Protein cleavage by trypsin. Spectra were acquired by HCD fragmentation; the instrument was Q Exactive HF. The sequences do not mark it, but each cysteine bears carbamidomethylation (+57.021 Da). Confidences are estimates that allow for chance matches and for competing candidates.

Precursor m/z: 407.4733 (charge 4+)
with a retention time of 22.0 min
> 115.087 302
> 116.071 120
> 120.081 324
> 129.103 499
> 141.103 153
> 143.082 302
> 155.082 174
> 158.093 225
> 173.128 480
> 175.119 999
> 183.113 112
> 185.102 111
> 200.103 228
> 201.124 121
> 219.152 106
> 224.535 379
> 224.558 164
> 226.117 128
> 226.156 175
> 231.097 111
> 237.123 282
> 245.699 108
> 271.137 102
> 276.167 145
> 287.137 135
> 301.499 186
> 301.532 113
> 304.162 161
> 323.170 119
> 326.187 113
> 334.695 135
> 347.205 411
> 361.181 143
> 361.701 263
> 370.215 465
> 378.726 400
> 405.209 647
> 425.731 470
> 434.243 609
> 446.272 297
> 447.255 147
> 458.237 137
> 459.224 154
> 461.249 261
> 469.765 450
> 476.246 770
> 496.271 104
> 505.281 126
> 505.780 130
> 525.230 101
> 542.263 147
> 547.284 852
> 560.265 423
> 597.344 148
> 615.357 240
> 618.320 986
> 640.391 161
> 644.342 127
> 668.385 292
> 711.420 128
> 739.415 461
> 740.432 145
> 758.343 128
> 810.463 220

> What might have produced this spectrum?
KRPGSAAAQAAAAATER (0.99)

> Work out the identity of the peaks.
m/z 115.09: int(AA-28)
m/z 143.08: int(AA)
m/z 155.08: int(PG)
m/z 158.09: y1-17
m/z 175.12: y1
m/z 200.10: int(AQ)
m/z 231.10: int(TE)
m/z 287.14: y2-17
m/z 304.16: y2
m/z 326.19: b7-17^2+
m/z 334.70: b7^2+
m/z 361.70: b8-17^2+
m/z 370.22: b8^2+
m/z 405.21: y3
m/z 425.73: b9-17^2+
m/z 434.24: b9^2+
m/z 458.24: y4-18
m/z 459.22: y4-17
m/z 461.25: b10-17^2+
m/z 469.77: b10^2+
m/z 476.25: y4
m/z 496.27: b11-18^2+
m/z 505.28: b11^2+
m/z 505.78: b11^2+ iso1
m/z 547.28: y5
m/z 597.34: b6
m/z 618.32: y6
m/z 640.39: a7
m/z 668.39: b7
m/z 739.42: b8

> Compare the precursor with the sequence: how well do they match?
The computed m/z is 407.4722; the error is therefore +2.7 ppm.

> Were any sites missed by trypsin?
1 missed, following K1.